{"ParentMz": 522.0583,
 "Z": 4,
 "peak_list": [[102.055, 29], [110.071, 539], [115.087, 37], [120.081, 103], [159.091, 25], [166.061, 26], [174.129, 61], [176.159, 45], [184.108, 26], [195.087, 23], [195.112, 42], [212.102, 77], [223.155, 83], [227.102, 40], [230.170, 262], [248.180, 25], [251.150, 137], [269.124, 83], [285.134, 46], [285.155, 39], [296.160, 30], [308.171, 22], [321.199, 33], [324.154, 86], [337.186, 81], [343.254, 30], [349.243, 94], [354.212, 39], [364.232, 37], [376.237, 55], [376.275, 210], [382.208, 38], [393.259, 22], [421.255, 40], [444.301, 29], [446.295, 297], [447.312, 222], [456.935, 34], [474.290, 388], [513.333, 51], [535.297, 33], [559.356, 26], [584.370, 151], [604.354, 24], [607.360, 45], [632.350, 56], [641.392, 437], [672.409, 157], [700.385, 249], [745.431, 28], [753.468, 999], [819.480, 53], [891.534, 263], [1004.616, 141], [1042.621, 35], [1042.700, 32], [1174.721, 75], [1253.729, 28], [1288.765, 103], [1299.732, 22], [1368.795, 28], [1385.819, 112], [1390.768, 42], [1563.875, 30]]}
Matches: {"(tmt)-FPPEPNGILHIGHAK(tmt)": "99%"}
Modified residues: a TMT 6/10/11-plex tag on the N-terminus and a TMT 6/10/11-plex tag on K15; Share of listed intensity explained: 68%; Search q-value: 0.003; Protein: Probable glutamine--tRNA ligase (NEMVEDRAFT_v1g167786, A7S8N2); Location: 268-282; Stretches of unproven order: F1-P2, P3-E4, H10-I11
Fragment matches:
- 102.055: imm(E)
- 110.071: imm(H)
- 120.081: imm(F)
- 184.108: internal PN-CO
- 195.087: internal GH
- 195.112: internal PP
- 212.102: internal PN
- 223.155: internal LH-CO
- 227.102: internal PE
- 230.170: cleaved tag
- 251.150: internal LH
- 269.124: internal PNG
- 285.155: internal NGI
- 308.171: internal HIG
- 321.199: y4^2
- 324.154: internal PPE
- 349.243: a1
- 364.232: internal ILH
- 376.275: y1
- 382.208: internal PNGI
- 421.255: internal GILH
- 446.295: a2
- 447.312: y2
- 474.290: b2
- 559.356: y8^2
- 584.370: y3
- 632.350: internal PNGILH
- 641.392: y4
- 700.385: b4
- 891.534: y6
- 1004.616: y7
- 1174.721: y9
- 1288.765: y10
- 1368.795: y11-NH3
- 1385.819: y11

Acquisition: Source species: Nematostella vectensis. Sample conditions: material: decellularized mesoglea (extracellular matrix). Digest: trypsin. Analysis was carried out on Q Exactive.